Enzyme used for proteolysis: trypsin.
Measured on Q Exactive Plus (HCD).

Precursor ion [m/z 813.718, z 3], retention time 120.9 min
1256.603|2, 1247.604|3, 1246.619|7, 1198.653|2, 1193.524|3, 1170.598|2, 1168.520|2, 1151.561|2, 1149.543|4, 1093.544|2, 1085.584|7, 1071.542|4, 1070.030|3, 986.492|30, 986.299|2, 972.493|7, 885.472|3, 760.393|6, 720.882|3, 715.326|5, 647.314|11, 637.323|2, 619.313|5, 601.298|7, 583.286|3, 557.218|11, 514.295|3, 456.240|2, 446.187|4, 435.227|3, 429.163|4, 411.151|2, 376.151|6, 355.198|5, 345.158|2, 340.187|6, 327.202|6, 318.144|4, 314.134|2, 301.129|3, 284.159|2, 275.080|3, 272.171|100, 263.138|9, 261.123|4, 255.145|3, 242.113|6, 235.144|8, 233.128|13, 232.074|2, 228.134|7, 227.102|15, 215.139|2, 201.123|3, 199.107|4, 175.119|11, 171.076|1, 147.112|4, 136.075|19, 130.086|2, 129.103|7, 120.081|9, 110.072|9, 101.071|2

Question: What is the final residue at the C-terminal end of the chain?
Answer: Arginine (R)

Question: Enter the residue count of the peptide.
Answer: Length: 21 residues.

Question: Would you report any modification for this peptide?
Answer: The answer is no.

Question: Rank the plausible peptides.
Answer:
- VYATTTPESDQPYPELPYDPR (prob. 0.99)

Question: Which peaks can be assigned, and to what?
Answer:
175.119: y1
272.171: y2
647.314: y5
760.393: y6
986.492: y8
1149.543: y9
1246.619: y10
263.138: b2
435.227: b4
637.323: b6
1193.524: b11
255.145: y2-NH3
619.313: b6-H2O
235.144: a2
199.107: int(TP)
227.102: int(PE)
233.128: int(PY-CO)
261.123: int(PY)
314.134: int(PES)
340.187: int(PEL)
376.151: int(PYD)
429.163: int(PESD)
557.218: int(PESDQ)
715.326: int(PELPYD)
101.071: imm Q
136.075: imm Y

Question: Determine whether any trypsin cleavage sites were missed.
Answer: The peptide contains none.

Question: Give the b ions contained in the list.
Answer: b2, b4, b6 and b11.